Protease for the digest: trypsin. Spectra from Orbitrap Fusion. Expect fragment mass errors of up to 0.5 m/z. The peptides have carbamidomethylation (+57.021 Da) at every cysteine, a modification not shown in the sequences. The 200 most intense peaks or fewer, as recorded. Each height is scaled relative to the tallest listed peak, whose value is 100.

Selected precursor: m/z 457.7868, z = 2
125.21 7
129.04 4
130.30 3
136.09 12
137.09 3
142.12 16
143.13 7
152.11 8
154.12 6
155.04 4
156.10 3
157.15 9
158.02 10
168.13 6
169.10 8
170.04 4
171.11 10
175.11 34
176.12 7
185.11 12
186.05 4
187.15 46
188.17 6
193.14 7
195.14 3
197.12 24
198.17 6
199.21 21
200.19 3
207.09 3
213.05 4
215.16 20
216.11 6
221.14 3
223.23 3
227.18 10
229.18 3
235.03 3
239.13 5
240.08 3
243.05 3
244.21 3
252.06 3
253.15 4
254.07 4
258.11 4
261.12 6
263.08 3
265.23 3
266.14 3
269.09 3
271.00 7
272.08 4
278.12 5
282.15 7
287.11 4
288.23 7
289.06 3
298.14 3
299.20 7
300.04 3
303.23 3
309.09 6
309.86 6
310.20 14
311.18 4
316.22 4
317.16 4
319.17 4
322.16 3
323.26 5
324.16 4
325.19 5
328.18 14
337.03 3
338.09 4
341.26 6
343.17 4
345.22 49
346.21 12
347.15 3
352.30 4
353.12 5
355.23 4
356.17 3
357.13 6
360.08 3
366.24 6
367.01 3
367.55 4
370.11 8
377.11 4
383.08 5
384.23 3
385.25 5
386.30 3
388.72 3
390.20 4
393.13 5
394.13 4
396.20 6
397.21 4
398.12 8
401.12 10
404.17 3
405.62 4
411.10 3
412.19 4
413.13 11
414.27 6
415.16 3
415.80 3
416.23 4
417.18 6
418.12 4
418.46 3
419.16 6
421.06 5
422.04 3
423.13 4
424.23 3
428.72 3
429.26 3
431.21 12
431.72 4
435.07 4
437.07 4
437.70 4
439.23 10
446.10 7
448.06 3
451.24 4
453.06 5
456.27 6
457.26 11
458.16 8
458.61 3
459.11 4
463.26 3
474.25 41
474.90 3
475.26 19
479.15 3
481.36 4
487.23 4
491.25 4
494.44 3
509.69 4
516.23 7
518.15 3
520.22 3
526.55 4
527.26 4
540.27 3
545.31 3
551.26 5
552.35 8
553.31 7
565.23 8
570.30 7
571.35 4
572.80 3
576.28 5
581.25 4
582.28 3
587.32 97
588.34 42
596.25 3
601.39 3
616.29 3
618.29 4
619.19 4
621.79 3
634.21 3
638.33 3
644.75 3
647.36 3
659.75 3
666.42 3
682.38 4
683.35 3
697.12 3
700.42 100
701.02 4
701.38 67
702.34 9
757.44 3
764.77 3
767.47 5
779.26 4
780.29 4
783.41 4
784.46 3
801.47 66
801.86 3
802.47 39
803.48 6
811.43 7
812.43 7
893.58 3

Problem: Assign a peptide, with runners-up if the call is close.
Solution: LTLLEGIR [confident, 99%]

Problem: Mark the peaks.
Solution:
  157.15 y1-H2O
  158.02 y1-NH3
  175.11 y1
  187.15 a2
  197.12 b2-H2O
  215.16 b2
  288.23 y2
  310.20 b3-H2O
  328.18 b3
  345.22 y3
  474.25 y4
  552.35 b5-H2O
  587.32 y5
  588.34 y5+i
  700.42 y6
  801.47 y7